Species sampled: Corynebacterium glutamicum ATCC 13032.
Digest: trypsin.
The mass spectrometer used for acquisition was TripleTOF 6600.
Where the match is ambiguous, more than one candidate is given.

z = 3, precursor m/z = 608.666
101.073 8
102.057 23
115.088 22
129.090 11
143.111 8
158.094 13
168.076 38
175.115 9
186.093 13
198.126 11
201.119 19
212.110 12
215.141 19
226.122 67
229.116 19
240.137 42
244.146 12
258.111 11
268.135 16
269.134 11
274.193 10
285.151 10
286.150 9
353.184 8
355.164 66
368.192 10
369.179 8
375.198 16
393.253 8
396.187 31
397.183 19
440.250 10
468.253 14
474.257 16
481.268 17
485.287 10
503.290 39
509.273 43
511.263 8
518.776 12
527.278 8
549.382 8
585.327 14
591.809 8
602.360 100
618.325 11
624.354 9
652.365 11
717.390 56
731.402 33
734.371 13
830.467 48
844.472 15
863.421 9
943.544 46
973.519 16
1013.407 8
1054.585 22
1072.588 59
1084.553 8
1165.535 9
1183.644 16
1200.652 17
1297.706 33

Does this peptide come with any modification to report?
No modifications to list.

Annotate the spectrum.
{"274.193": "y2", "474.257": "y4", "602.360": "y5", "717.390": "y6", "830.467": "y7", "943.544": "y8", "1072.588": "y9", "1200.652": "y10", "1297.706": "y11", "285.151": "b3", "527.278": "b5", "585.327": "y5-NH3", "1054.585": "y9-H2O", "1183.644": "y10-NH3", "168.076": "b2-H2O", "396.187": "b4-H2O", "509.273": "b5-H2O", "734.371": "b7-H2O", "863.421": "b8-H2O", "158.094": "a2", "229.116": "VE internal", "286.150": "ER internal"}

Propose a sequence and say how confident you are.
1. QGVEIPQEILDKAERV (99%)

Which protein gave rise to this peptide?
Uncharacterized BCR (Cgl2251, Q8NNF3), residues 298 to 313.